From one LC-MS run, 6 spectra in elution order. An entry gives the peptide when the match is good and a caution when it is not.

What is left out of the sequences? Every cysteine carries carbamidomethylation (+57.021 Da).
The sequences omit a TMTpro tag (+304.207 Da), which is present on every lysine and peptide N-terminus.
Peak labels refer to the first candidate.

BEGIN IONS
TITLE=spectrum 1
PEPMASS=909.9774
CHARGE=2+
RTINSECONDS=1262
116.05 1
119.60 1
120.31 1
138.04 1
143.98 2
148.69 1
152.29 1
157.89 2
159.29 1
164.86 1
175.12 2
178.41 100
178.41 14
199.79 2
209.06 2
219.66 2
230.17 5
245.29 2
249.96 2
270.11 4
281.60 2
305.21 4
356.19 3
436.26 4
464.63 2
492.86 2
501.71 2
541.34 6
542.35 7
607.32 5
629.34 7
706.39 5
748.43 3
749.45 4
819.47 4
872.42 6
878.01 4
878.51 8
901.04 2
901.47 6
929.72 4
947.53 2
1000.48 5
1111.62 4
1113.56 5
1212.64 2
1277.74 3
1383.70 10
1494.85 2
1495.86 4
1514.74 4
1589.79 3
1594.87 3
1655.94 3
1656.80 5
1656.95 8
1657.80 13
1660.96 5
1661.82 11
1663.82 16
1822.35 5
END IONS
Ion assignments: 175.12 is y1 +R, 629.34 is y6, 872.42 is y9 +GGE, 1000.48 is y10 +Q, 1113.56 is y11 +L, 1212.64 is y12 +V, 1383.70 is y14 +GN, 436.26 is b1 +M, 607.32 is b3 +GN, 706.39 is b4 +V, 819.47 is b5 +L, 947.53 is b6 +Q, 356.19 is y3-NH3, 901.47 is precursor-NH3(2+), 305.21 is intact tag
Potential peptides:
#1 MGNVLQGGEGQAPTR, confident, 99%
Calculated monoisotopic mass: 1817.9379 Da; Mass error: +1.3 ppm; Intensity explained: 20%; Backbone bonds with an ion: 7 of 14; Protein's organism: Homo sapiens; Cleavage: one end was not made by the enzyme

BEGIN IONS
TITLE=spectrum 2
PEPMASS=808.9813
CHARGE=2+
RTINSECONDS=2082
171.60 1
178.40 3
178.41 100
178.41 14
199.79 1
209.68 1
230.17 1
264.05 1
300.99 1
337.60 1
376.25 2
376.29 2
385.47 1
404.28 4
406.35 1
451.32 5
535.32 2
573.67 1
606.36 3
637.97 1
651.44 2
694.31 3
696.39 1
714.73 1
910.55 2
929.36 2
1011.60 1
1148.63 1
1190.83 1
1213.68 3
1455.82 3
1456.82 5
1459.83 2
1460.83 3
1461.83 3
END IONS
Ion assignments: 451.32 is y1 +K, 651.44 is y3 +SL, 910.55 is y6 +TSA, 1011.60 is y7 +T, 1213.68 is y9 +MA, 404.28 is b1 +V, 535.32 is b2 +M, 606.36 is b3 +A, 1148.63 is b9-H2O, 376.29 is a1
Potential peptides:
#1 VMATTSASLK, fairly confident, 90%
Calculated monoisotopic mass: 1615.9464 Da; Mass error: +1.0 ppm; Intensity explained: 13%; Backbone bonds with an ion: 6 of 9; Protein's organism: Homo sapiens

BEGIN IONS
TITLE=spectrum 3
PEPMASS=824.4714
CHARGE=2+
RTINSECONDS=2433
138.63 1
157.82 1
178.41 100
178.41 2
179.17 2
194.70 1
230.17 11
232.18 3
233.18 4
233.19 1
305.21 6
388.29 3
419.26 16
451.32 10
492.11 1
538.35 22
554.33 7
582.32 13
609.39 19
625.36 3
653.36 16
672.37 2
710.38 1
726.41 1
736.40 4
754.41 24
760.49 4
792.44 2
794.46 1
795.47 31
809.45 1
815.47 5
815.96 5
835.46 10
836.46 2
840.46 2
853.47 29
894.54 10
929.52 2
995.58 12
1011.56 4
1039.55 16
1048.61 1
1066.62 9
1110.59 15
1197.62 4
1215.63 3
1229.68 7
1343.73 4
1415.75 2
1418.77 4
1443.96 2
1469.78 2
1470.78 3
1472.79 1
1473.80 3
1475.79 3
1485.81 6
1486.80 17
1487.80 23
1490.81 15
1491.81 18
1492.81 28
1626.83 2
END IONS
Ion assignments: 451.32 is y1 +K, 538.35 is y2 +S, 609.39 is y3 +A, 795.47 is y4 +W, 894.54 is y5 +V, 995.58 is y6 +T, 1066.62 is y7 +A, 1229.68 is y8 +Y, 419.26 is b1 +N, 582.32 is b2 +Y, 653.36 is b3 +A, 754.41 is b4 +T, 853.47 is b5 +V, 1039.55 is b6 +W, 1110.59 is b7 +A, 1197.62 is b8 +S, 1048.61 is y7-H2O, 736.40 is b4-H2O, 835.46 is b5-H2O, 836.46 is b5-NH3, 554.33 is a2, 625.36 is a3, 726.41 is a4, 1011.56 is a6, 815.47 is precursor-H2O(2+), 815.96 is precursor-NH3(2+), 305.21 is intact tag
Potential peptides:
#1 NYATVWASK, confident, 99%
Calculated monoisotopic mass: 1646.9277 Da; Mass error: +0.3 ppm; Intensity explained: 52%; Backbone bonds with an ion: 8 of 8; Protein's organism: Homo sapiens; Cleavage: one end was not made by the enzyme

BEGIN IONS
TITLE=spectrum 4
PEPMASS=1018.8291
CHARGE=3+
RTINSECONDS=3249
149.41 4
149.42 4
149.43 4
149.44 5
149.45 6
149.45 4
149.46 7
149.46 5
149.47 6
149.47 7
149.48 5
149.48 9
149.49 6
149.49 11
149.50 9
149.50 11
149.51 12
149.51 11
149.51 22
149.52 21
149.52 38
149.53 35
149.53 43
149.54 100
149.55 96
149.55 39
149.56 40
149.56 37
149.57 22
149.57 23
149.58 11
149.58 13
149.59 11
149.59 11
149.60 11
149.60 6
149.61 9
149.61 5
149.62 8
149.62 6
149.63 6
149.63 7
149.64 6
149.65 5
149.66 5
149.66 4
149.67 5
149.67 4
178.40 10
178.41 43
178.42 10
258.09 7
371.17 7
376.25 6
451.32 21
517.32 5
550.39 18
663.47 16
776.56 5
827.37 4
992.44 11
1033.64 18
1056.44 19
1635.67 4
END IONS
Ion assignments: 451.32 is y1 +K, 550.39 is y2 +V, 663.47 is y3 +L, 776.56 is y4 +I, 1033.64 is y6 +PC, 517.32 is y6(2+), 376.25 is b1 +A, 827.37 is b5, 1056.44 is b7 +ND, 1635.67 is b12, 992.44 is b7-CH4SO
Potential peptides:
#1 ACSGM[+15.9949]NDPDFGYSQGNPCILVK, fairly confident, 90%
Calculated monoisotopic mass: 3053.4542 Da; Mass error: +3.7 ppm; Intensity explained: 13%; Backbone bonds with an ion: 9 of 21; Protein's organism: Homo sapiens; Cleavage: one end was not made by the enzyme

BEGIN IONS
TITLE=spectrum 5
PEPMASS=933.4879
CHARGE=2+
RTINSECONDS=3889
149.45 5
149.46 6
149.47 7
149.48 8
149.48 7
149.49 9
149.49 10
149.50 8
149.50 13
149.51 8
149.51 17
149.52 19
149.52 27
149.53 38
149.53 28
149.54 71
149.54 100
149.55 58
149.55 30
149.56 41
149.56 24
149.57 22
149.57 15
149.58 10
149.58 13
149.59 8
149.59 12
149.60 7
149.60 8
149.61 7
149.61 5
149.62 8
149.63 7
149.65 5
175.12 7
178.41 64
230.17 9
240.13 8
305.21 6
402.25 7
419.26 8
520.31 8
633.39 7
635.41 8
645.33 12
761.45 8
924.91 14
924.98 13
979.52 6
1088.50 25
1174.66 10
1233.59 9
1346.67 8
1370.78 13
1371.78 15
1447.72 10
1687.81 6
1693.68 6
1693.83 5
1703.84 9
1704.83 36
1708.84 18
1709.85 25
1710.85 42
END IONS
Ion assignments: 175.12 is y1 +R, 402.25 is y3 +LN, 645.33 is y5 +NE, 1233.59 is y9, 1346.67 is y10 +I, 1447.72 is y11 +T, 419.26 is b1 +N, 520.31 is b2 +T, 633.39 is b3 +I, 761.45 is b4 +Q, 979.52 is b5 +W[+31.9898], 1088.50 is y8-NH3, 924.98 is precursor-NH3(2+), 305.21 is intact tag
Potential peptides:
#1 NTIQW[+31.9898]LENELNR, tentative, 40%

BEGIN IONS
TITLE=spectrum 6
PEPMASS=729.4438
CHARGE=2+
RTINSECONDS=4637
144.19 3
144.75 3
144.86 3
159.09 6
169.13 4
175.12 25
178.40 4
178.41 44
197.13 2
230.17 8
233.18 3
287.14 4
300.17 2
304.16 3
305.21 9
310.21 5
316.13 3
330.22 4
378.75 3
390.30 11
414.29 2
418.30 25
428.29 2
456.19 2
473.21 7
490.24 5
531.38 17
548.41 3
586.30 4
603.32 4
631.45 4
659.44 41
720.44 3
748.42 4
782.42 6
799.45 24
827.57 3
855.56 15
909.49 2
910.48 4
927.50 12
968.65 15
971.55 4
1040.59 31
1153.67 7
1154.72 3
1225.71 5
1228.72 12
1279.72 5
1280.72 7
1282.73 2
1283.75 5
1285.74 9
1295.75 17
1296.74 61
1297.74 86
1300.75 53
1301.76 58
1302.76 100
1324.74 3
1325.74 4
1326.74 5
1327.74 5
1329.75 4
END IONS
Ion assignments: 175.12 is y1 +R, 304.16 is y2 +E, 490.24 is y3 +W, 603.32 is y4 +L, 799.45 is y6 +PV, 927.50 is y7 +Q, 1040.59 is y8 +L, 418.30 is b1 +L, 531.38 is b2 +L, 659.44 is b3 +Q, 855.56 is b5 +PV, 968.65 is b6 +L, 1154.72 is b7 +W, 287.14 is y2-NH3, 473.21 is y3-NH3, 586.30 is y4-NH3, 782.42 is y6-NH3, 909.49 is y7-H2O, 910.48 is y7-NH3, 390.30 is a1, 631.45 is a3, 827.57 is a5, 720.44 is precursor-H2O(2+), 310.21 is PVL internal, 159.09 is immonium W, 305.21 is intact tag
Potential peptides:
#1 LLQPVLWER, confident, 99%
Calculated monoisotopic mass: 1456.8727 Da; Mass error: +0.3 ppm; Intensity explained: 34%; Backbone bonds with an ion: 7 of 8; Protein's organism: Homo sapiens; Cleavage: one end was not made by the enzyme

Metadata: This one is from Homo sapiens. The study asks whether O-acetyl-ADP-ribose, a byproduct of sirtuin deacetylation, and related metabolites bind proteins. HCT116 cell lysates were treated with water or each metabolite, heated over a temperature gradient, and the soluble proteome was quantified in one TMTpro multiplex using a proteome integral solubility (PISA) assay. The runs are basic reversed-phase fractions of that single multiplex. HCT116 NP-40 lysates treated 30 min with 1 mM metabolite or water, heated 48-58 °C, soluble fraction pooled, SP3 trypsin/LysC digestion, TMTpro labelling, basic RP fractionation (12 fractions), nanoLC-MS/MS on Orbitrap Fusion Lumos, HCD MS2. The sample was digested using trypsin. Mass spectrometer: Orbitrap Fusion Lumos. Fragmentation method: HCD.